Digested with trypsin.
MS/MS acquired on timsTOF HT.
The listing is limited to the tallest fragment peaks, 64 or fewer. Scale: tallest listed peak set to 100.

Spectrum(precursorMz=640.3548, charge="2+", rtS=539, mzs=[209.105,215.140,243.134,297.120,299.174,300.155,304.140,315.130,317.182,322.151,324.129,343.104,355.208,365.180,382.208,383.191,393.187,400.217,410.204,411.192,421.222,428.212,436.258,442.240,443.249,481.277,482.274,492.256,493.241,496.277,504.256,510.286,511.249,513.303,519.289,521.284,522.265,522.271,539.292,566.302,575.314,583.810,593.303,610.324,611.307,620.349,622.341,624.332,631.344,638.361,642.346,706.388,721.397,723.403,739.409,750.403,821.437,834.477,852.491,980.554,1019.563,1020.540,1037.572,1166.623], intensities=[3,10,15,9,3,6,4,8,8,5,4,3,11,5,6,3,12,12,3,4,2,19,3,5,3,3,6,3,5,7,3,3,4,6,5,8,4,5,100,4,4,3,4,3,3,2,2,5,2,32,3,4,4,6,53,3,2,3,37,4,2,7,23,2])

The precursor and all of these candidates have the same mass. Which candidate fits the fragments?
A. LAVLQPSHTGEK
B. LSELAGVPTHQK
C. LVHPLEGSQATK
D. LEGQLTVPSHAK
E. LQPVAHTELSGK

Answer: D, LEGQLTVPSHAK.

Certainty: 99%
Matched peaks: 355.208 (y3); 442.240 (y4); 539.292 (y5); 638.361 (y6); 739.409 (y7); 852.491 (y8); 980.554 (y9); 1037.572 (y10); 519.289 (y10++); 1166.623 (y11); 583.810 (y11++); 243.134 (b2); 300.155 (b3); 428.212 (b4); 642.346 (b6); 521.284 (y5-H2O); 522.265 (y5-NH3); 620.349 (y6-H2O); 721.397 (y7-H2O); 834.477 (y8-H2O); 1019.563 (y10-H2O); 1020.540 (y10-NH3); 510.286 (y10-H2O++); 410.204 (b4-H2O); 411.192 (b4-NH3); 624.332 (b6-H2O); 723.403 (b7-H2O); 821.437 (b8-NH3); 215.140 (a2); 400.217 (a4); 631.344 (prec-H2O++); 209.105 (int(HA)); 297.120 (int(EGQ-H2O)); 299.174 (int(GQL)); 304.140 (int(PSH-H2O)); 315.130 (int(EGQ)); 322.151 (int(PSH)); 393.187 (int(PSHA))